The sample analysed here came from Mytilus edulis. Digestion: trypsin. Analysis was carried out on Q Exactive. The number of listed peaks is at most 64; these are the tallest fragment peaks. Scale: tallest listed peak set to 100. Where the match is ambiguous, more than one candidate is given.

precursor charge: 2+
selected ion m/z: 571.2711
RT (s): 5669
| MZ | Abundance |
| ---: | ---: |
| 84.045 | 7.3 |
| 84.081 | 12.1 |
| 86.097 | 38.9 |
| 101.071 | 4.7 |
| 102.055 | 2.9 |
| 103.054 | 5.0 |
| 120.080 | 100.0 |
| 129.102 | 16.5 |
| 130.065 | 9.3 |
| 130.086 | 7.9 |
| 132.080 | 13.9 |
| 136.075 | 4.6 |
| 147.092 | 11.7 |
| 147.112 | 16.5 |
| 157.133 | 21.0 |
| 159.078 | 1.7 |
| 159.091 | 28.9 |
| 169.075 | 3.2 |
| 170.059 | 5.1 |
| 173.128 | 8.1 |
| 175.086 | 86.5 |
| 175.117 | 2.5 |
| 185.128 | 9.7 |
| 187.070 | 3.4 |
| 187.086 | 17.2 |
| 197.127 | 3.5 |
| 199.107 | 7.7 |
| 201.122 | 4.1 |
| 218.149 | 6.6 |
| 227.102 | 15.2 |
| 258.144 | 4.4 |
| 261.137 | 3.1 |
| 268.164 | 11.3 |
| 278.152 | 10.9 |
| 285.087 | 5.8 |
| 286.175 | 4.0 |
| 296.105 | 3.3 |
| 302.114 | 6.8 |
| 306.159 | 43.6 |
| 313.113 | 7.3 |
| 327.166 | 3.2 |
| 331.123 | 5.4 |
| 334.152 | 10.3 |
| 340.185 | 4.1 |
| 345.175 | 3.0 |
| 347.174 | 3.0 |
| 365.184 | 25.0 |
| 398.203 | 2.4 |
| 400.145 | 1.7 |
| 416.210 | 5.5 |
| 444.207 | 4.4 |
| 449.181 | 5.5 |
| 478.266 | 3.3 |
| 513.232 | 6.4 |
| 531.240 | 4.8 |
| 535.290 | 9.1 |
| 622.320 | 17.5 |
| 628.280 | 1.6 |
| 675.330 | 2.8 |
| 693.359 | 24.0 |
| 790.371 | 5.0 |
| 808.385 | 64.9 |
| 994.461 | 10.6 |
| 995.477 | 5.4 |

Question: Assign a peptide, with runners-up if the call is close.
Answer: FWDASGLSMK
Estimated probability: 99%

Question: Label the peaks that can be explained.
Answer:
ion	m/z
Imm-K-NH3	84.081
Imm-L/I	86.097
Imm-F	120.080
y1-H2O	129.102
y1-NH3	130.086
y1	147.112
internal AS	159.078
Imm-W	159.091
internal LS-CO	173.128
internal DA	187.070
internal LS	201.122
internal SGL	258.144
y2	278.152
internal WD	302.114
a2	306.159
internal DASG	331.123
b2	334.152
internal SGLS	345.175
y3-H2O	347.174
y3	365.184
b3	449.181
y4	478.266
y5	535.290
y6	622.320
y7	693.359
y8-H2O	790.371
y8	808.385
y9	994.461

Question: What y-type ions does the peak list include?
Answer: y1, y2, y3, y4, y5, y6, y7, y8 and y9.

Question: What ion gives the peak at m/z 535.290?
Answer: m/z 535.290 corresponds to y5, i.e. the last 5 residues (GLSMK), charge 1+.

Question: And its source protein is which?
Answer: LLGL (MEDL_1869, A0A8S3PRL2), residues 654 to 663; the same sequence is also encoded elsewhere (other genes: 1).